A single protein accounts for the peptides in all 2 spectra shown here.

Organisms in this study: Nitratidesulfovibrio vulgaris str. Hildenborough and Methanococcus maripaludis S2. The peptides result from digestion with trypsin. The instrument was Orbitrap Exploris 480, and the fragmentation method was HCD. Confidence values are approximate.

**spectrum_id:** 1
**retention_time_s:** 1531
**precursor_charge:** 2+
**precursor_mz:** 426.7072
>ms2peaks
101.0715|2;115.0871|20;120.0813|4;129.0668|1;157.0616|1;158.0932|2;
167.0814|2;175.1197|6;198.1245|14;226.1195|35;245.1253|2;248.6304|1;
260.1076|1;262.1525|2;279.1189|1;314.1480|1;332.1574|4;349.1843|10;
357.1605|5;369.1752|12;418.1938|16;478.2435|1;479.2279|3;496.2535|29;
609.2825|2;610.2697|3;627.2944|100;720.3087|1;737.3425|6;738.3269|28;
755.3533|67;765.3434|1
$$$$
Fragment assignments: 175.1197 y1 +R, 262.1525 y2 +S, 349.1843 y3 +S, 496.2535 y4 +F, 248.6304 y4++, 627.2944 y5 +M, 314.1480 y5++, 755.3533 y6 +Q, 226.1195 b2 +PQ, 357.1605 b3 +M, 158.0932 y1-NH3, 245.1253 y2-NH3, 332.1574 y3-NH3, 478.2435 y4-H2O, 479.2279 y4-NH3, 609.2825 y5-H2O, 610.2697 y5-NH3, 737.3425 y6-H2O, 738.3269 y6-NH3, 369.1752 y6-H2O++, 198.1245 a2, 418.1938 precursor-NH3++, 260.1076 int(QM), 279.1189 int(MF), 101.0715 immonium Q, 120.0813 immonium F
Rank 1: PQMFSSR
Confidence: 99%

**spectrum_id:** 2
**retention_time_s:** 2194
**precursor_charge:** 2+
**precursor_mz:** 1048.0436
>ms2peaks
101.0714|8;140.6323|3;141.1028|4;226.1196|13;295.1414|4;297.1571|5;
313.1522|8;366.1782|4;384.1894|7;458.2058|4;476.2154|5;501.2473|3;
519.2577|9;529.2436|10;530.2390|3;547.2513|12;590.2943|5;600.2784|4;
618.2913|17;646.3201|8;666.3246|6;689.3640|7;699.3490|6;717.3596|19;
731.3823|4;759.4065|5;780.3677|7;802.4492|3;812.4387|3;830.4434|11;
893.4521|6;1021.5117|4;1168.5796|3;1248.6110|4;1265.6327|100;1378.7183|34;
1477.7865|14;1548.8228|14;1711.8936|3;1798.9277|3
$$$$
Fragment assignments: 666.3246 y6, 780.3677 y7 +N, 893.4521 y8 +I, 1021.5117 y9 +Q, 1168.5796 y10 +F, 1265.6327 y11 +P, 1378.7183 y12 +L, 1477.7865 y13 +V, 1548.8228 y14 +A, 1711.8936 y15 +Y, 1798.9277 y16 +S, 297.1571 b3 +APQ, 384.1894 b4 +S, 547.2513 b5 +Y, 618.2913 b6 +A, 717.3596 b7 +V, 830.4434 b8 +L, 1248.6110 y11-NH3, 366.1782 b4-H2O, 529.2436 b5-H2O, 600.2784 b6-H2O, 699.3490 b7-H2O, 812.4387 b8-H2O, 141.1028 a2, 519.2577 a5, 590.2943 a6, 689.3640 a7, 802.4492 a8, 226.1196 int(PQ), 295.1414 int(PQS-H2O), 313.1522 int(PQS), 476.2154 int(PQSY), 646.3201 int(PQSYAV), 101.0714 immonium Q
Rank 1: APQSYAVLPFQINGPSSYR
Confidence: 99%

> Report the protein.
FG-GAP repeat protein (DVU_3190, Q725K4, Nitratidesulfovibrio vulgaris).

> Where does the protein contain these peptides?
APQSYAVLPFQINGPSSYR (25-43), PQMFSSR (50-56).

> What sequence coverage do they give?
26/555 residues (5%).